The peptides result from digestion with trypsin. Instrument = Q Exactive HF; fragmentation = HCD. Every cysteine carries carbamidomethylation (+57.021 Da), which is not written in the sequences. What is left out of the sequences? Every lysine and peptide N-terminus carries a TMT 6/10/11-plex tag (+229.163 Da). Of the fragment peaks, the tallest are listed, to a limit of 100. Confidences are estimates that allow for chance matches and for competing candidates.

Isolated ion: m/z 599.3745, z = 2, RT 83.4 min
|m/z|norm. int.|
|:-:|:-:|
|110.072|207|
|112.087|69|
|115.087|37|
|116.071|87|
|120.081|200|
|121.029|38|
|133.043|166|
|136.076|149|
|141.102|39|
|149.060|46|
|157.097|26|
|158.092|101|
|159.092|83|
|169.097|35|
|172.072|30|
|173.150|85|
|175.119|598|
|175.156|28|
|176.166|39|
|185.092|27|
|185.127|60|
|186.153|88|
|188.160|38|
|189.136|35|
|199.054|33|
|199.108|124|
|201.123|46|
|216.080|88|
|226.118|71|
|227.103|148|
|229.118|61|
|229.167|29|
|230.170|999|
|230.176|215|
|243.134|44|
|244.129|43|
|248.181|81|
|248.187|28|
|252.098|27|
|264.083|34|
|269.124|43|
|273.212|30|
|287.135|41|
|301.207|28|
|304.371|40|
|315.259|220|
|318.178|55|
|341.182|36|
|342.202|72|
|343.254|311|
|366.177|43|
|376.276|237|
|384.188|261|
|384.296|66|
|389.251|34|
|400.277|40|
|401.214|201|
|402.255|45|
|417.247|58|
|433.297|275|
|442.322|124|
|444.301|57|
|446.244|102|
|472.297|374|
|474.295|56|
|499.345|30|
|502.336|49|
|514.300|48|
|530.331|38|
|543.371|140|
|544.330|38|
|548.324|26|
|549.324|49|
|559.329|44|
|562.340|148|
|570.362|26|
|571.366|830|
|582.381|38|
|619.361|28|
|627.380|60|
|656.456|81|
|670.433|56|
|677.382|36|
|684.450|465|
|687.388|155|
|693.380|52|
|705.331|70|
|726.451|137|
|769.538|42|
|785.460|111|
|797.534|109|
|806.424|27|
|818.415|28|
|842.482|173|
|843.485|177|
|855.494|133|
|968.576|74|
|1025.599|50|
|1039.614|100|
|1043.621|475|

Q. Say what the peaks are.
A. 175.12 y1 +R, 401.21 y3 +PE, 514.30 y4 +I, 627.38 y5 +I, 726.45 y6 +V, 855.49 y7 +E, 343.25 b1 +L, 472.30 b2 +E, 571.37 b3 +V, 684.45 b4 +I, 797.53 b5 +I, 158.09 y1-17, 287.14 y2-17, 384.19 y3-17, 315.26 a1, 444.30 a2, 543.37 a3, 656.46 a4, 769.54 a5, 342.20 int. EVI, 112.09 immonium R-17, 230.17 whole tag

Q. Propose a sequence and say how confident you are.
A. LEVIIPER (99%)

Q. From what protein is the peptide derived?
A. Ubiquitin-conjugating enzyme E2 T (UBE2T, Q9NPD8), residues 53 to 60.

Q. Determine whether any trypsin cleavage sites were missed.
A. There are none.